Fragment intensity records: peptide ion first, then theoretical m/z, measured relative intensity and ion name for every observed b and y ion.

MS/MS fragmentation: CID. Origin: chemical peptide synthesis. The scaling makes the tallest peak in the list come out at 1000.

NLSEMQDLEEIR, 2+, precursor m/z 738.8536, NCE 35
228.134 120 b2 / 288.203 170 y2 / 315.166 50 b3 / 417.246 280 y3 /
444.209 80 b4 / 517.253 100 y8++ / 546.288 380 y4 / 575.249 140 b5 /
581.774 20 y9++ / 625.290 330 y10++ / 659.372 170 y5 / 681.832 140 y11++ /
703.308 160 b6 / 774.399 410 y6 / 818.335 110 b7 / 902.458 540 y7 /
931.419 130 b8 / 1033.498 560 y8 / 1060.462 160 b9 / 1162.541 370 y9 /
1189.504 120 b10 / 1249.573 1000 y10 / 1302.588 270 b11

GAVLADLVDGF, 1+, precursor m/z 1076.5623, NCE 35
338.135 20 y3 / 341.218 10 b4 / 412.255 40 b5 / 437.203 20 y4 /
527.282 80 b6 / 550.287 30 y5 / 640.366 380 b7 / 665.314 60 y6 /
736.351 40 y7 / 739.435 1000 b8 / 849.435 110 y8 / 854.462 60 b9 /
911.483 410 b10 / 948.504 50 y9

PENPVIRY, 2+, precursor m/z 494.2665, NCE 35
182.081 50 y1 / 227.103 460 b2 / 324.197 50 y5++ / 338.182 150 y2 /
341.146 550 b3 / 381.219 100 y6++ / 403.730 190 b7++ / 438.198 20 b4 /
451.266 90 y3 / 537.267 30 b5 / 550.335 50 y4 / 647.388 900 y5 /
650.351 50 b6 / 761.430 1000 y6 / 806.452 40 b7 / 890.473 120 y7

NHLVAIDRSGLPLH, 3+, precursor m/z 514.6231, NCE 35
156.077 130 y1 / 183.100 10 b3++ / 252.109 180 b2 / 312.179 10 y6++ /
365.193 150 b3 / 366.214 240 y3 / 382.208 20 b7++ / 390.230 60 y7++ /
447.743 50 y8++ / 464.262 50 b4 / 479.298 70 y4 / 503.775 1000 b9++ /
504.285 130 y9++ / 532.286 50 b10++ / 535.299 20 b5 / 536.319 20 y5 /
539.804 150 y10++ / 589.338 980 y11++ / 623.351 40 y6 / 637.354 240 b12++ /
645.880 870 y12++ / 648.383 50 b6 / 693.896 220 b13++ / 714.410 50 y13++ /
763.410 20 b7 / 1176.648 10 b11

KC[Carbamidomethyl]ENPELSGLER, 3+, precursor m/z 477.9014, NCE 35
175.119 90 y1 / 281.153 140 y5++ / 304.162 130 y2 / 315.139 80 b5++ /
337.695 230 y6++ / 379.661 730 b6++ / 417.246 170 y3 / 418.175 90 b3 /
436.203 1000 b7++ / 450.743 130 y8++ / 474.267 160 y4 / 508.229 100 b9++ /
532.218 230 b4 / 561.299 970 y5 / 564.771 170 b10++ / 629.271 60 b5 /
652.301 20 y11++ / 674.383 570 y6 / 758.314 350 b6 / 871.398 60 b7